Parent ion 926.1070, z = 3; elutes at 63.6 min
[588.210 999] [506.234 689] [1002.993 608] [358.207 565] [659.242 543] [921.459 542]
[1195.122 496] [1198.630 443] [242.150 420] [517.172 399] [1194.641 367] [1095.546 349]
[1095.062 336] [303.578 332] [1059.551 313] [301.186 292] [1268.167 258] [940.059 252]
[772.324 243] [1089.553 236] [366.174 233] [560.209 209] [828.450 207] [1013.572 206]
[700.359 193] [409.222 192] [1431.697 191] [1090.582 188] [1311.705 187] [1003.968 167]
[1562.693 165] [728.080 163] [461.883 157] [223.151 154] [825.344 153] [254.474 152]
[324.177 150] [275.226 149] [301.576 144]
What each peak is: 301.19 y3, 358.21 y4, 700.36 y7, 828.45 y8, 1198.63 y12, 1311.71 y13, 921.46 y18^2+, 1002.99 y19^2+, 1059.55 y20^2+, 1095.06 y21^2+, 366.17 b3, 517.17 b4, 588.21 b5, 659.24 b6, 772.32 b7, 223.15 a2, 560.21 a5
Peptide candidates: {"HIDC[Trioxidation]AAIYGNETEIGEALKENVGPGK": 0.40, "other": 0.60}
Observed mass: 2775.299 Da

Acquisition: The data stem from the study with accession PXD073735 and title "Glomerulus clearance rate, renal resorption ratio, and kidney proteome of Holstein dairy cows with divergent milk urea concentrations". Sample origin: Bos taurus. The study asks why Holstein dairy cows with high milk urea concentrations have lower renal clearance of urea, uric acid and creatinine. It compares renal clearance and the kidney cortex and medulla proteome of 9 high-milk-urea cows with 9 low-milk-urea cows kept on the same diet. Recorded for this sample: strain: German Holstein; material: kidney cortex and medulla; medium: total mixed ration, 15% crude protein. Proteolysis: trypsin. Mass spectrometer: Q Exactive HF.